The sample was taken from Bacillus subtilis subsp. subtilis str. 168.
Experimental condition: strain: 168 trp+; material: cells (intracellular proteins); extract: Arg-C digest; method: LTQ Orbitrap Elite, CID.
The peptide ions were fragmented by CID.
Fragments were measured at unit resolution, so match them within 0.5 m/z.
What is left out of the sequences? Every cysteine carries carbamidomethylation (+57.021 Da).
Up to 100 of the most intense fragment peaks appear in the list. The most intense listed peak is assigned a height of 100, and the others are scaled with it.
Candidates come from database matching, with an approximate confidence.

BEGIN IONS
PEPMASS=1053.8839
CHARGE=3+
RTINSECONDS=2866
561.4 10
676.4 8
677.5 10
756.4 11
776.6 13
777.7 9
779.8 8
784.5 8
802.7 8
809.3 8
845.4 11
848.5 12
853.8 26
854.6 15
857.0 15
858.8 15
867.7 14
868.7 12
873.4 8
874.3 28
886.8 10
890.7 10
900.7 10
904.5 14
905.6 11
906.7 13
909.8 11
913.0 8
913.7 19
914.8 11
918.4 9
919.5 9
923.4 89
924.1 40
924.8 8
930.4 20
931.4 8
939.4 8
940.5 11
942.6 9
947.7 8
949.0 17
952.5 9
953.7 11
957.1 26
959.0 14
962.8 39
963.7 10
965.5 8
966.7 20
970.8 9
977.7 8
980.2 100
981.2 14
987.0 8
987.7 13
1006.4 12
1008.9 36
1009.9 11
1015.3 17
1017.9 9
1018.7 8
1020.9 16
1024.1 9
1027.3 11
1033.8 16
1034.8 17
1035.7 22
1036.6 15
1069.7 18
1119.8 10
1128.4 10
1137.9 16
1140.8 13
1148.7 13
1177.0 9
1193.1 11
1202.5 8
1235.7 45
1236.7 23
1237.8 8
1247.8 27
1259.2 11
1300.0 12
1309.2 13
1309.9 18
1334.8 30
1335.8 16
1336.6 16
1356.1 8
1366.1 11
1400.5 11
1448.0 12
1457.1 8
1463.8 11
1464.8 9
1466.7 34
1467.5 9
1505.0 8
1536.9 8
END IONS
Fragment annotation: 561.4 y5 | 676.4 y6 +D | 904.5 y8 +EV | 1033.8 y9 +E | 1148.7 y10 +D | 1235.7 y11 +S | 1334.8 y12 +V | 1463.8 y13 +E | 1202.5 y22^2 | 1259.2 y23^2 +L | 1309.9 y24^2 +T | 1466.7 y27^2 +SNL | 1069.7 b10 | 1140.8 b11 +A | 913.7 b17^2 | 962.8 b18^2 +V | 1400.5 b26^2 | 1457.1 b27^2 +L | 1236.7 y11 M+1 | 1464.8 y13 M+1
Hits: {"VKSNLTLEAIAKAEN(deam)LEVSDEEVDAELTK": "70%"}